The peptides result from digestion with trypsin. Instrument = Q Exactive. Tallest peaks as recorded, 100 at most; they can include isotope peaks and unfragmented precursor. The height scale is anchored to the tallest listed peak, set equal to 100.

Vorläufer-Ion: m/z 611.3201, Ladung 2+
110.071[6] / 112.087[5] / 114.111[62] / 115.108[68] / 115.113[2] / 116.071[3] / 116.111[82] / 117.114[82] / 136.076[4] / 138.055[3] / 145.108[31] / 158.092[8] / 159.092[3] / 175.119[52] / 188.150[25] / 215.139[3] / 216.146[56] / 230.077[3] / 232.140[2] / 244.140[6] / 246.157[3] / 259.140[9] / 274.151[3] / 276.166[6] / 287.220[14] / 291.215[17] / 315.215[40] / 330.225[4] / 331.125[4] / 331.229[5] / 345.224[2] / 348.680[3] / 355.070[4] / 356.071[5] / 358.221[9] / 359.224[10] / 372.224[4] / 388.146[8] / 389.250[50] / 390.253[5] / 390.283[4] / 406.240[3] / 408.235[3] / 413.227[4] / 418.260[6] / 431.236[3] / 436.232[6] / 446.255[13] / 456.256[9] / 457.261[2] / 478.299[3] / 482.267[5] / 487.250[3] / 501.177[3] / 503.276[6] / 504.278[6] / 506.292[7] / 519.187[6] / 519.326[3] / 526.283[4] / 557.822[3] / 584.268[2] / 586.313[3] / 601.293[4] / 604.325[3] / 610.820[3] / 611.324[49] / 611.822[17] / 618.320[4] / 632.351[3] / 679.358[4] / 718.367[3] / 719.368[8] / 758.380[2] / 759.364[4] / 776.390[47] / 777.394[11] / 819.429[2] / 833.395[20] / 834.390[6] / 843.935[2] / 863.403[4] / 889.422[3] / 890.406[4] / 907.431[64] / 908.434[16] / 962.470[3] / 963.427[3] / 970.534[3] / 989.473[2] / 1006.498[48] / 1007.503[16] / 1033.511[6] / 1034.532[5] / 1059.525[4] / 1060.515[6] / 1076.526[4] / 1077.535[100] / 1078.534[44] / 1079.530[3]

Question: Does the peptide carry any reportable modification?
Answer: Yes. What should be reported: an iTRAQ 4-plex tag on the N-terminus.

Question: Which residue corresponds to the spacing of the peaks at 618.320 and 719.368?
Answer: Here the gap is 101.048, a match for threonine (T) with its residue mass of 101.048.

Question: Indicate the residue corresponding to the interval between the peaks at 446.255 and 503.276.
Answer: That is a gap of 57.021, so it matches glycine (G) (residue mass 57.021).

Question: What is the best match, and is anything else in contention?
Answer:
  [iTRAQ4plex]-AVMGTNDLTR: 99%

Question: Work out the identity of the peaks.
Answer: 112.087 = imm(R-NH3); 114.111 = reporter ion; 115.108 = reporter ion; 115.113 = reporter ion; 116.111 = reporter ion; 117.114 = reporter ion; 145.108 = cleaved tag; 158.092 = y1-NH3; 175.119 = y1; 188.150 = a1; 215.139 = internal LT; 216.146 = b1; 230.077 = internal ND; 259.140 = y2-NH3; 276.166 = y2; 287.220 = a2; 315.215 = b2; 331.125 = internal TND; 372.224 = y3-NH3; 388.146 = internal GTND; 389.250 = y3; 390.253 = y3 M+1; 418.260 = a3; 446.255 = b3; 487.250 = y4-NH3; 503.276 = b4; 504.278 = y4; 586.313 = b5-H2O; 601.293 = y5-NH3; 604.325 = b5; 611.324 = precursor++; 611.822 = precursor++ M+1; 618.320 = y5; 718.367 = b6; 719.368 = y6; 758.380 = y7-H2O; 759.364 = y7-NH3; 776.390 = y7; 777.394 = y7 M+1; 833.395 = b7; 889.422 = y8-H2O; 890.406 = y8-NH3; 907.431 = y8; 908.434 = y8 M+1; 989.473 = y9-NH3; 1006.498 = y9; 1007.503 = y9 M+1

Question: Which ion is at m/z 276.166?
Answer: You are looking at y2 at m/z 276.166, which corresponds to the last 2 residues (TR), charge 1+.